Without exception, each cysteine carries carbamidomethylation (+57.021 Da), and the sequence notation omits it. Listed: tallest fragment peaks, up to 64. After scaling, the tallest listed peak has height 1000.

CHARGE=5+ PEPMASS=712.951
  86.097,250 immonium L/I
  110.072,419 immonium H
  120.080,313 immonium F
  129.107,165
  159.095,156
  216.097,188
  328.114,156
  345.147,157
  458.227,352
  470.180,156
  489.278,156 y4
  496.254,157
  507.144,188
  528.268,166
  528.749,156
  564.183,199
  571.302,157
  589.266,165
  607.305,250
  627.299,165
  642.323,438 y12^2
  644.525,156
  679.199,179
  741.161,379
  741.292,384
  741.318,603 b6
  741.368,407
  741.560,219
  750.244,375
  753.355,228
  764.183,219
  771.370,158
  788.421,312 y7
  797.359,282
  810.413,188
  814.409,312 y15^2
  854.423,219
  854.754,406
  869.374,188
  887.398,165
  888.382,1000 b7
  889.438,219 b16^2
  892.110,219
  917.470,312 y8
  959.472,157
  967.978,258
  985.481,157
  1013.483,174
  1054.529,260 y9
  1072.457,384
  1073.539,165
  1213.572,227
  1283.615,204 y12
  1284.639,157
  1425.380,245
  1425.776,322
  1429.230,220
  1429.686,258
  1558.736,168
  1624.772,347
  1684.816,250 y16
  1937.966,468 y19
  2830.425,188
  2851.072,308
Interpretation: DRPEQDFLGIEVHSPGVGACLASAHEEGLSNLR
Match confidence: strong
Modifications: only the fixed ones | Chemical formula: C151H238N46O52S | Calculated monoisotopic mass: 3559.7114 Da | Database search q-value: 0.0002 | Source protein: tRNA (guanine-N(7)-)-methyltransferase (trmB, P0A8I6) | Organism: Escherichia coli

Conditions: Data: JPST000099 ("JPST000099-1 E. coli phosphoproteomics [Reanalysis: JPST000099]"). The sample originates from Escherichia coli. Recorded for this sample: extract: phosphopeptide enrichment. Enzyme: trypsin. Instrument used: TripleTOF 5600.